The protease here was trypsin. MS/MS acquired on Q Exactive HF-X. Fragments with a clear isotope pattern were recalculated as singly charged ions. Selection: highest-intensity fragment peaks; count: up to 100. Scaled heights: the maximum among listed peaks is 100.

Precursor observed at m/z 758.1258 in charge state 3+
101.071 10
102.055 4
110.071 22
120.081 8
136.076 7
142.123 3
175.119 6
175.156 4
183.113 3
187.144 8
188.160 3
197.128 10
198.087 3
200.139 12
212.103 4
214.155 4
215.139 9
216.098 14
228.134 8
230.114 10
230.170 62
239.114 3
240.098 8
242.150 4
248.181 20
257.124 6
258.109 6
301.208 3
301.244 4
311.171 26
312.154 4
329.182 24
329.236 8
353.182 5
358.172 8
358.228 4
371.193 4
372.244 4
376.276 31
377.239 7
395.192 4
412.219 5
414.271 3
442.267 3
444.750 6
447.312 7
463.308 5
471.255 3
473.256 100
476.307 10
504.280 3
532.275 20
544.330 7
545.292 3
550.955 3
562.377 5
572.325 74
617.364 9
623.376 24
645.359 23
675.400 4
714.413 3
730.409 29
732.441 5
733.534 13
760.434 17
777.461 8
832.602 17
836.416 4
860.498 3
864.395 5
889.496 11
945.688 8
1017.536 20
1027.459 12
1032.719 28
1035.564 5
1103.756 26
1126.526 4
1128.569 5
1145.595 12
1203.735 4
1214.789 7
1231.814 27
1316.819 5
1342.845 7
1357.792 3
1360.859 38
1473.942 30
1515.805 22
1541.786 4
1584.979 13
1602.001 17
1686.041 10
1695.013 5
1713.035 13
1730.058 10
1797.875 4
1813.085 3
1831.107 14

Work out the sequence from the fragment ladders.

Precursor m/z 758.1258, charge 3+, neutral mass 2271.356 Da.

y-ion series, C-terminus onward, starting at 19.018 (water plus a proton):
y1 376.276: +357.258 = K(+229.16)
y2 733.534: +357.258 = K(+229.16)
y3 832.602: +99.068 = V
y4 945.688: +113.086 = L/I
y5 1032.719: +87.031 = S
y6 1103.756: +71.037 = A
y7 1231.814: +128.058 = Q
y8 1360.859: +129.045 = E
y9 1473.942: +113.083 = L/I
y10 1602.001: +128.059 = Q
y11 1730.058: +128.057 = Q
y12 1831.107: +101.049 = T
What remains between the final y ion and the whole peptide (MH+)? 441.26 = unidentified residues

b fragments, read from the N-terminus, starting with one proton (1.007):
b2 215.139: +214.132 = a gap, perhaps L/I + T
b3 329.182: +114.043 = N
b4 442.267: +113.085 = L/I

Result: {214.132}NLTQQLEQASLVK[TMT6plex]K[TMT6plex], incomplete where a mass is shown. I and L are not distinguished.

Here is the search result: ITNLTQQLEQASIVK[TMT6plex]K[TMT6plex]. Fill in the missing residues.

214.132: IT, 214.132 by calculation
Whole peptide: calculated 2271.357 Da, measured 2271.356.

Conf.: 0.99
Assignments: 101.07 = immonium Q | 102.06 = immonium E | 187.14 = a2+ | 197.13 = b2-H2O+ | 215.14 = b2+ | 230.17 = intact tag | 311.17 = b3-H2O+ | 312.15 = b3-NH3+ | 329.18 = b3+ | 353.18 = int QLE-H2O | 358.17 = int TQQ | 371.19 = int QLE | 376.28 = y1+ | 414.27 = a4+ | 442.27 = b4+ | 471.26 = int LTQQ | 733.53 = y2+ | 832.60 = y3+ | 945.69 = y4+ | 1032.72 = y5+ | 1103.76 = y6+ | 1214.79 = y7-NH3+ | 1231.81 = y7+ | 1342.85 = y8-H2O+ | 1360.86 = y8+ | 1473.94 = y9+ | 1584.98 = y10-NH3+ | 1602.00 = y10+ | 1713.04 = y11-NH3+ | 1730.06 = y11+ | 1813.09 = y12-H2O+ | 1831.11 = y12+